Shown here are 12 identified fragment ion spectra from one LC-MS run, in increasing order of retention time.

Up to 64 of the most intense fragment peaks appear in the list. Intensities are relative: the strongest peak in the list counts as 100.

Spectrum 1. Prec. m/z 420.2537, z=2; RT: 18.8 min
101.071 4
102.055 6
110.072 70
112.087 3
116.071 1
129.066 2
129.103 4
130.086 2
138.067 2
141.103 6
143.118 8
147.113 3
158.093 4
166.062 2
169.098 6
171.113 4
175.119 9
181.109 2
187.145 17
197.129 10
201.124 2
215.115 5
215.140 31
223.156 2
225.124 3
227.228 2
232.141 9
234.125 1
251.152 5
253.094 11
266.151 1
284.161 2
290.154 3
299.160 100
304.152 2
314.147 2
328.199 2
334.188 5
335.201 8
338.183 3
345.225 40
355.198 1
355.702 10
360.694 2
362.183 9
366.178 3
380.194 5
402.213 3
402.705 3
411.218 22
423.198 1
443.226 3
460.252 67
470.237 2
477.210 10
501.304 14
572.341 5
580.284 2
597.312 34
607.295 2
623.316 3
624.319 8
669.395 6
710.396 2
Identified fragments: y(1) = 147.11; y(5) = 501.30; y(6) = 572.34; y(7) = 669.40; y(7)++ = 335.20; b(2) = 171.11; y(1)-H2O = 129.10; y(1)-NH3 = 130.09; y(2)-NH3 = 201.12; a(2) = 143.12
Proposed peptide: VAPAPSVAK
Confidence: high, 90%
Elemental formula: C38H66N10O11 | Protein match: 60S ribosomal protein L7a (rpl7a, Q6PBZ1) | Species: Danio rerio
Likely interfering peptide: ELHDLGR (2+, m/z 420.22): y(1) = 175.12; y(2) = 232.14; y(3) = 345.23; b(3) = 380.19; y(4) = 460.25; y(5) = 597.31; y(6) = 710.40

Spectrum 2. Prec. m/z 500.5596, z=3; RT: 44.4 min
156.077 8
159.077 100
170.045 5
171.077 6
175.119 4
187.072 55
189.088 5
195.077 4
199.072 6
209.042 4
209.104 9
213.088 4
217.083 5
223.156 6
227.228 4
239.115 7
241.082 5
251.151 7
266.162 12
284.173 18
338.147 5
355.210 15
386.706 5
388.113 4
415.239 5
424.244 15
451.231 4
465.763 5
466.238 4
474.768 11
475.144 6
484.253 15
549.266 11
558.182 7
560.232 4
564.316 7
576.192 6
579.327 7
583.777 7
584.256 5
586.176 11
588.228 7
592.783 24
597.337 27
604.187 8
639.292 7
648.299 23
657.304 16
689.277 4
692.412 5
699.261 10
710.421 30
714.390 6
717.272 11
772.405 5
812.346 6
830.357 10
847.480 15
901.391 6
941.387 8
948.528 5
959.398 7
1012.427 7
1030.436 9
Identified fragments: y(2) = 284.17; y(3) = 355.21; y(4) = 484.25; y(5) = 597.34; y(6) = 710.42; y(7) = 847.48; y(7)++ = 424.24; y(8) = 948.53; y(8)++ = 474.77; y(9)++ = 549.27; y(10)++ = 592.78; y(11)++ = 657.30; b(2) = 187.07; y(2)-H2O = 266.16; y(4)-H2O = 466.24; y(5)-H2O = 579.33; y(6)-H2O = 692.41; y(7)-H2O++ = 415.24; y(8)-H2O++ = 465.76; y(10)-H2O++ = 583.78; y(11)-H2O++ = 648.30; a(2) = 159.08; int(ES-CO) = 189.09; int(ES-H2O) = 199.07; int(AH) = 209.10; int(ES) = 217.08; int(HL-CO) = 223.16; int(TH) = 239.12; int(HL) = 251.15; int(EAH) = 338.15; int(C[+45.9877]TH) = 388.11; int(IEAH) = 451.23; int(SC[+45.9877]TH) = 475.14
Proposed peptide: GEESC[+45.9877]THLIEAHK
Confidence: high, 90%
Protein match: Cytochrome c oxidase copper chaperone (cox17, Q66I53) | Species: Danio rerio

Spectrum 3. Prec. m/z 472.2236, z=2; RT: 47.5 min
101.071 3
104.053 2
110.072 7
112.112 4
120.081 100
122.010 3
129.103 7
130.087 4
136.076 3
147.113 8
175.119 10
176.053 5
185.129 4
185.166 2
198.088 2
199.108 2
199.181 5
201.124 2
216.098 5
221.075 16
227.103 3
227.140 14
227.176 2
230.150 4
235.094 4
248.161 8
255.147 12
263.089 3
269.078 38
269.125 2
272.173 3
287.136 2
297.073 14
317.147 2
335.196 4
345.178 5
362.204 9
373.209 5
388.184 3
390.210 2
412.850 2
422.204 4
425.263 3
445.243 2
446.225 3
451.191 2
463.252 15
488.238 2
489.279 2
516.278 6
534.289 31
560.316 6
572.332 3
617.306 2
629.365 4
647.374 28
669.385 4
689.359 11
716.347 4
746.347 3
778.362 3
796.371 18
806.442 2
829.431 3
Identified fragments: y(1) = 147.11; y(2) = 248.16; y(3) = 362.20; y(4) = 463.25; y(5) = 534.29; y(6) = 647.37; y(7) = 796.37; b(2) = 297.07; y(1)-H2O = 129.10; y(1)-NH3 = 130.09; y(2)-H2O = 230.15; y(3)-NH3 = 345.18; y(4)-H2O = 445.24; y(4)-NH3 = 446.23; y(5)-H2O = 516.28; y(6)-H2O = 629.37; y(7)-H2O = 778.36; a(2) = 269.08; int(IA) = 185.13; int(TN-H2O) = 198.09; int(TN) = 216.10; int(C[+45.9877]I-CO) = 235.09; int(C[+45.9877]I) = 263.09; int(ATN-H2O) = 269.13; int(ATN) = 287.14; int(TNT) = 317.15; int(ATNT) = 388.18; imm. F = 120.08
Proposed peptide: FC[+45.9877]IATNTK
Confidence: high, 90%
Protein match: Large ribosomal subunit protein eL6 (rpl6, Q567N5) | Species: Danio rerio

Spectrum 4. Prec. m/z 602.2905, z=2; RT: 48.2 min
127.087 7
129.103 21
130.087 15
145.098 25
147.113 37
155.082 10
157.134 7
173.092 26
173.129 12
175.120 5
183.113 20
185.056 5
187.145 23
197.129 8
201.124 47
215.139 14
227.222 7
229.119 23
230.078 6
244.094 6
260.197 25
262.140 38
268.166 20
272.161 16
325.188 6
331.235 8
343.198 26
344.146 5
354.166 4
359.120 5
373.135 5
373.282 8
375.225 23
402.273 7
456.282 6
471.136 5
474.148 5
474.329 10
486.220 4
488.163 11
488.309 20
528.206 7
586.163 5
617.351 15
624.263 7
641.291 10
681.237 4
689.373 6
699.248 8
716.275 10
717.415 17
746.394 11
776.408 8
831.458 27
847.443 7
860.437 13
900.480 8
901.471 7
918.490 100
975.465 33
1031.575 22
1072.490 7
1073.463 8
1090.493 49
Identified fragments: y(1) = 147.11; y(2) = 262.14; y(3) = 375.23; y(4) = 488.31; y(5) = 617.35; y(6) = 746.39; y(7) = 860.44; y(8) = 975.47; y(9) = 1090.49; b(2) = 229.12; b(3) = 344.15; b(6) = 716.28; y(1)-H2O = 129.10; y(1)-NH3 = 130.09; y(9)-H2O = 1072.49; y(9)-NH3 = 1073.46; b(6)-NH3 = 699.25; a(2) = 201.12; int(DNE) = 359.12; int(NEE) = 373.14; int(DDNE) = 474.15; int(NEEL) = 486.22; int(DNEE) = 488.16
Proposed peptide: LDDNEELIDK
Confidence: very high, 99%
Elemental formula: C50H82N12O22 | Protein match: Signal recognition particle subunit SRP54 (srp54, Q7ZVN5) | Species: Danio rerio

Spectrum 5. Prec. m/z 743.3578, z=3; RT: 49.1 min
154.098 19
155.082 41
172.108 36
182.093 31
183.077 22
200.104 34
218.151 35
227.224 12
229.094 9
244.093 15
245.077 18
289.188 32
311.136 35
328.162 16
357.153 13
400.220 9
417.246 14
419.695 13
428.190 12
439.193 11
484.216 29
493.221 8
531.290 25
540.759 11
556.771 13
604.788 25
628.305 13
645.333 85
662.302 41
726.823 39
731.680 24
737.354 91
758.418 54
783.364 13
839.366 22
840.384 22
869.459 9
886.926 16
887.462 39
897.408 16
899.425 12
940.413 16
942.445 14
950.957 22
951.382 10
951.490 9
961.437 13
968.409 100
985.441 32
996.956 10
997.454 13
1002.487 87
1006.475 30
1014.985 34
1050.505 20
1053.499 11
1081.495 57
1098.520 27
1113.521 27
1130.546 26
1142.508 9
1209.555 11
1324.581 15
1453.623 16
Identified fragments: y(2) = 218.15; y(3) = 289.19; y(4) = 417.25; y(5) = 531.29; y(6) = 645.33; y(7) = 758.42; y(8) = 887.46; y(9) = 1002.49; y(10) = 1130.55; y(15)++ = 886.93; y(16)++ = 950.96; y(17)++ = 1014.99; y(18)++ = 1050.51; b(2) = 200.10; b(3) = 328.16; b(8) = 985.44; b(8)++ = 493.22; b(9) = 1098.52; y(4)-NH3 = 400.22; y(6)-NH3 = 628.31; y(10)-NH3 = 1113.52; y(10)-H2O++ = 556.77; y(16)-NH3++ = 942.45; y(17)-NH3++ = 1006.48; b(2)-H2O = 182.09; b(2)-NH3 = 183.08; b(3)-NH3 = 311.14; b(4)-NH3 = 439.19; b(7)-NH3 = 839.37; b(7)-H2O++ = 419.70; b(8)-NH3 = 968.41; b(8)-H2O++ = 484.22; b(9)-NH3 = 1081.50; b(9)-H2O++ = 540.76; b(10)-NH3 = 1209.56; b(10)-H2O++ = 604.79; b(11)-NH3 = 1324.58; b(11)-H2O++ = 662.30; b(12)-NH3 = 1453.62; b(12)-H2O++ = 726.82; b(13)-H2O++ = 783.36; b(14)-H2O++ = 840.38; b(15)-H2O++ = 897.41; b(16)-H2O++ = 961.44; b(17)-H2O++ = 996.96; b(17)-NH3++ = 997.45; a(2) = 172.11; parent-H2O+++ = 737.35; int(NN) = 229.09; int(QD) = 244.09; int(DE) = 245.08; int(NNQ) = 357.15; int(NNQA) = 428.19
Proposed peptide: QAQQERDELQDEINNQAAK
Confidence: very high, 99%
Elemental formula: C89H146N30O37 | Protein match: Myosin-9 isoform X1 (myh9b, A0AC58J082) | Species: Danio rerio

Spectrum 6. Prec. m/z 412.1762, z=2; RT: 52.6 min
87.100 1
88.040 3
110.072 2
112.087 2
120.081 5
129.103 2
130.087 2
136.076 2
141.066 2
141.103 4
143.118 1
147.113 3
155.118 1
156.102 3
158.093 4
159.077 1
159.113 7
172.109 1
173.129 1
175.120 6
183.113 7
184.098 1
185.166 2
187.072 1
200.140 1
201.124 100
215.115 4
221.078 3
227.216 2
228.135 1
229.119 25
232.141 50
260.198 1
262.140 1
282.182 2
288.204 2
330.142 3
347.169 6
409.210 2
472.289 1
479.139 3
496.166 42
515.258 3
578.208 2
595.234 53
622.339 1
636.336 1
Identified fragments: y(1) = 175.12; y(2) = 232.14; y(3) = 347.17; y(4) = 496.17; y(5) = 595.23; b(2) = 229.12; y(1)-NH3 = 158.09; y(2)-NH3 = 215.12; y(3)-NH3 = 330.14; y(4)-NH3 = 479.14; y(5)-NH3 = 578.21; a(1) = 88.04; a(2) = 201.12; imm. R-NH3 = 112.09
Proposed peptide: DLVC[+45.9877]DGR
Confidence: high, 90%
Protein match: Uncharacterized protein si:dkey-88l16.3 isoform X1 (si:dkey-88l16.3, A0AC58GLH5) | Species: Danio rerio

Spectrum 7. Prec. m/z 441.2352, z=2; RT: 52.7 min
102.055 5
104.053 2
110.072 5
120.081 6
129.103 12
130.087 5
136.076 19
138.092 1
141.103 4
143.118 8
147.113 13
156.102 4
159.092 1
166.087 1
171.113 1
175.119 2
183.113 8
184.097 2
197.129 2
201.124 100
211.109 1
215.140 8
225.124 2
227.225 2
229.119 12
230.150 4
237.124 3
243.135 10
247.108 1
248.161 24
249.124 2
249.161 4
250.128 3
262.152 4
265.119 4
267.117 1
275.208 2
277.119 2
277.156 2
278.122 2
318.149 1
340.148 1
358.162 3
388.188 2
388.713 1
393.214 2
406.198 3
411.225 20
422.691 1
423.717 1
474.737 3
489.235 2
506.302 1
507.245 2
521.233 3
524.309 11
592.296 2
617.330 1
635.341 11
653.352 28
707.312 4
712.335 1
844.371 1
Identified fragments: y(1) = 147.11; y(2) = 248.16; y(3) = 411.23; y(4) = 524.31; y(5) = 653.35; b(2) = 229.12; b(3) = 358.16; y(1)-H2O = 129.10; y(1)-NH3 = 130.09; y(2)-H2O = 230.15; y(3)-H2O = 393.21; y(4)-H2O = 506.30; y(5)-H2O = 635.34; b(2)-H2O = 211.11; b(3)-H2O = 340.15; a(2) = 201.12; int(LE-CO) = 215.14; int(LE-H2O) = 225.12; int(YT-CO) = 237.12; int(LE) = 243.14; int(YT-H2O) = 247.11; int(IY-CO) = 249.16; int(YT) = 265.12; int(IY) = 277.16; int(EIY-H2O) = 388.19; int(EIY) = 406.20; int(EIYT) = 507.25; imm. E = 102.06; imm. Y = 136.08
Proposed peptide: DLEIYTK
Confidence: high, 95%
Elemental formula: C40H64N8O14 | Protein match: Unconventional myosin-Ic (myo1cb, A0A286Y9H2) | Species: Danio rerio

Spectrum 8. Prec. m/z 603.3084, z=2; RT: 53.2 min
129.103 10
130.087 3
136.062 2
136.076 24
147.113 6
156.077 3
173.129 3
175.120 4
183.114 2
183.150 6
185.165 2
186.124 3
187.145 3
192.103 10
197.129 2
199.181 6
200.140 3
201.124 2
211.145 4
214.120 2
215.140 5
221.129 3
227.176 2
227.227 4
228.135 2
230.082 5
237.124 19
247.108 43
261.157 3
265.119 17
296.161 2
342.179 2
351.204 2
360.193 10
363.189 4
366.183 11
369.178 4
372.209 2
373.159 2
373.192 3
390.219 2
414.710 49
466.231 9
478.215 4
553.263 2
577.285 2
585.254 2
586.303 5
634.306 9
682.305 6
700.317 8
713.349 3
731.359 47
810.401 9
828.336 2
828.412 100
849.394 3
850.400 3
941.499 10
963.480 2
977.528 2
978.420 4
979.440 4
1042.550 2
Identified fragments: y(1) = 147.11; y(3) = 363.19; y(4) = 478.22; y(5) = 577.29; y(6) = 634.31; y(7) = 731.36; y(7)++ = 366.18; y(8) = 828.41; y(8)++ = 414.71; y(9) = 941.50; y(10) = 1042.55; b(2) = 265.12; y(1)-H2O = 129.10; y(1)-NH3 = 130.09; y(7)-H2O = 713.35; y(8)-H2O = 810.40; b(2)-H2O = 247.11; b(3)-H2O = 360.19; a(2) = 237.12; int(LP-CO) = 183.15; int(TL-CO) = 187.15; int(TL-H2O) = 197.13; int(LP) = 211.15; int(TL) = 215.14; int(PPGV) = 351.20; int(PGVD) = 369.18; int(PPGVD) = 466.23; int(PPGVDS) = 553.26; int(PGVDSE) = 585.25; imm. Y = 136.08
Proposed peptide: YTLPPGVDSEK
Confidence: very high, 99%
Elemental formula: C54H84N12O19 | Protein match: Heat shock protein beta-1 (hspb1, A4VAK4) | Species: Danio rerio

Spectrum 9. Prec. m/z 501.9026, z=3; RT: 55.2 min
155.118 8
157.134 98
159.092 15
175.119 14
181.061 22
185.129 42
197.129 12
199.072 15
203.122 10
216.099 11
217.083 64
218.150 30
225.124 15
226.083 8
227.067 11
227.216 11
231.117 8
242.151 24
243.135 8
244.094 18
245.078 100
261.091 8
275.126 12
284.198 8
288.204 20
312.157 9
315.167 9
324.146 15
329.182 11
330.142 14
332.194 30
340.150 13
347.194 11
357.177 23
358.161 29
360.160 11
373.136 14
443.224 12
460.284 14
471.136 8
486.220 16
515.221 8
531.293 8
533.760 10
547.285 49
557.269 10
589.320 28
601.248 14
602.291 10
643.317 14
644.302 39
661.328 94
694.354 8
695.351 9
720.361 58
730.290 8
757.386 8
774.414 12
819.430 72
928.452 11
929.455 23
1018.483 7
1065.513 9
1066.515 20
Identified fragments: y(2) = 218.15; y(3) = 332.19; y(5) = 547.29; y(6) = 661.33; y(7) = 774.41; y(9) = 1018.48; b(2) = 245.08; b(3) = 358.16; b(4) = 486.22; b(5) = 601.25; b(6) = 730.29; y(3)-NH3 = 315.17; y(4)-NH3 = 443.22; y(6)-H2O = 643.32; y(6)-NH3 = 644.30; y(7)-NH3 = 757.39; b(2)-H2O = 227.07; b(3)-H2O = 340.15; a(2) = 217.08; int(SQ) = 216.10; int(EL-H2O) = 225.12; int(LQ) = 242.15; int(EL) = 243.14; int(QD) = 244.09; int(NSQ) = 330.14; int(LQD) = 357.18; int(QDE) = 373.14
Proposed peptide: DELQDEINSQNAK
Confidence: very high, 99%
Elemental formula: C60H98N18O27 | Protein match: Myosin-9a isoform X1 (myh9a, A0A8M2BD16) | Species: Danio rerio
Likely interfering peptide: IWHHSFYNELR (3+, m/z 501.25): y(1) = 175.12; y(2) = 288.20; y(4) = 531.29; y(5) = 694.35; y(7) = 928.45; y(8) = 1065.51

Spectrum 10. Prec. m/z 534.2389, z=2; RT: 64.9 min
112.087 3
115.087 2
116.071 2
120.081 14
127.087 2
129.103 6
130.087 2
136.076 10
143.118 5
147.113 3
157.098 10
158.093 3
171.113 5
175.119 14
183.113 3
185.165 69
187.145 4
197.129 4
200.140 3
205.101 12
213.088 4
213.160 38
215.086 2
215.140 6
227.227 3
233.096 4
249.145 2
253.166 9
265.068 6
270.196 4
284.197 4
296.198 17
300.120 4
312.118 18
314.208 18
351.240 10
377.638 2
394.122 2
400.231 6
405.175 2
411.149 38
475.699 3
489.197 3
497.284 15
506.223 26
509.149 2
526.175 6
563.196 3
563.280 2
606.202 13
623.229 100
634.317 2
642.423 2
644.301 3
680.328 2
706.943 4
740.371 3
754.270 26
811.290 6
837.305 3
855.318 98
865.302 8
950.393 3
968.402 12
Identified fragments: y(1) = 175.12; y(3) = 411.15; y(4) = 526.18; y(5) = 623.23; y(5)++ = 312.12; y(6) = 754.27; y(6)++ = 377.64; y(7) = 855.32; y(8) = 968.40; b(2) = 213.16; b(3) = 314.21; y(1)-NH3 = 158.09; y(3)-NH3 = 394.12; y(4)-NH3 = 509.15; y(5)-NH3 = 606.20; y(7)-H2O = 837.31; y(8)-H2O = 950.39; y(8)-H2O++ = 475.70; b(3)-H2O = 296.20; a(2) = 185.17; int(LT-CO) = 187.15; int(LT-H2O) = 197.13; int(TM-CO) = 205.10; int(PD) = 213.09; int(TM-H2O) = 215.09; int(LT) = 215.14; int(TM) = 233.10; int(PDS) = 300.12; imm. R-NH3 = 112.09
Proposed peptide: VLTMPDSC[+45.9877]R
Confidence: high, 90%
Protein match: 26S proteasome non-ATPase regulatory subunit 1 (psmd1, F1QK93) | Species: Danio rerio

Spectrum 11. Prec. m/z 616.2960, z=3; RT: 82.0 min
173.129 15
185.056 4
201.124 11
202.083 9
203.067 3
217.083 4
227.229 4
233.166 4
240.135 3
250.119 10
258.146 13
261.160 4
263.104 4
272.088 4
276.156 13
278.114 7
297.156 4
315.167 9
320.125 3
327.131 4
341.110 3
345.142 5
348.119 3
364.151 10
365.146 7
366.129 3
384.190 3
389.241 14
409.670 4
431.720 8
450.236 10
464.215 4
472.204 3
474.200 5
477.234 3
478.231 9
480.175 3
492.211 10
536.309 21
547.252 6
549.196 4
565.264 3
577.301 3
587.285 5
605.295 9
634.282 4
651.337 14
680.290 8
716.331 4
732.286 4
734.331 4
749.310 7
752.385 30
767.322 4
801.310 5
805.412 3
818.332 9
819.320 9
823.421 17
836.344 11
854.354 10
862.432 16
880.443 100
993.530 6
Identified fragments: y(2) = 276.16; y(3) = 389.24; y(4) = 536.31; y(5) = 651.34; y(6) = 752.39; y(7) = 823.42; y(8) = 880.44; y(9) = 993.53; b(2) = 201.12; b(3) = 315.17; b(4) = 478.23; b(5) = 565.26; b(6) = 680.29; b(7) = 767.32; b(8) = 854.35; y(2)-H2O = 258.15; y(7)-H2O = 805.41; y(8)-H2O = 862.43; y(8)-H2O++ = 431.72; b(3)-H2O = 297.16; b(5)-H2O = 547.25; b(7)-H2O = 749.31; b(8)-H2O = 836.34; a(2) = 173.13; a(4) = 450.24; int(SD-H2O) = 185.06; int(SN) = 202.08; int(SD) = 203.07; int(TD) = 217.08; int(FL-CO) = 233.17; int(NY-CO) = 250.12; int(FL) = 261.16; int(DF) = 263.10; int(NY) = 278.11; int(GATD) = 345.14; int(YSD-H2O) = 348.12; int(TDF) = 364.15; int(SNY) = 365.15; int(YSD) = 366.13; int(TDFL) = 477.23; int(NYSD) = 480.18
Proposed peptide: LSNYSDSSIGATDFLEK
Confidence: very high, 99%
Elemental formula: C80H123N19O31

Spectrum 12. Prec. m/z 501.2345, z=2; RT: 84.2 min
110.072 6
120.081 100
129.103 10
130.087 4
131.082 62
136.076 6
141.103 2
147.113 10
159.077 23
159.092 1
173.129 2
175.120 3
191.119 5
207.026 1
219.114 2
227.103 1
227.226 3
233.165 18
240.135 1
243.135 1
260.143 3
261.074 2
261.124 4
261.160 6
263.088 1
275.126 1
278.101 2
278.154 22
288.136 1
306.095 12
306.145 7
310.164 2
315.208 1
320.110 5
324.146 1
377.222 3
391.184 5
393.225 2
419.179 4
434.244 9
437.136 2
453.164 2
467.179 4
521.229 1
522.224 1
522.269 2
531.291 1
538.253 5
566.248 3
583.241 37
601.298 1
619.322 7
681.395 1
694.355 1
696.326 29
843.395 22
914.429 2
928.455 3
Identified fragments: y(1) = 147.11; y(2) = 278.15; y(3) = 377.22; y(4) = 434.24; y(5) = 583.24; y(6) = 696.33; y(7) = 843.40; y(8) = 914.43; b(2) = 159.08; b(3) = 306.15; y(1)-H2O = 129.10; y(1)-NH3 = 130.09; y(2)-H2O = 260.14; y(2)-NH3 = 261.12; b(3)-H2O = 288.14; a(2) = 131.08; int(AF-CO) = 191.12; int(C[+45.9877]G) = 207.03; int(AF) = 219.11; int(FL-CO) = 233.17; int(FL) = 261.16; int(LC[+45.9877]) = 263.09; int(C[+45.9877]GV) = 306.10; int(LC[+45.9877]G) = 320.11; int(LC[+45.9877]GV) = 419.18; int(C[+45.9877]GVM) = 437.14; int(FLC[+45.9877]G) = 467.18; imm. F = 120.08
Proposed peptide: SAFLC[+45.9877]GVMK
Confidence: high, 90%

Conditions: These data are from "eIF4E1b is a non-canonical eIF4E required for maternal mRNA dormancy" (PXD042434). The sample was sourced from Danio rerio. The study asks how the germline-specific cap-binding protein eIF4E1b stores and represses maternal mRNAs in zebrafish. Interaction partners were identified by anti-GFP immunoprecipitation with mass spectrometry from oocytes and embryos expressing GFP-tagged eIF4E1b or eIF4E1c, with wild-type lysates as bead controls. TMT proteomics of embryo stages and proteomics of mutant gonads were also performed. Anti-GFP agarose immunoprecipitation from oocyte or embryo lysates, on-bead tryptic digestion; nanoLC (PepMap C18, 120 min gradient) on Orbitrap Exploris 480 or Orbitrap Eclipse with FAIMS, data-dependent acquisition. Digested with trypsin. Peptide fragmentation: HCD.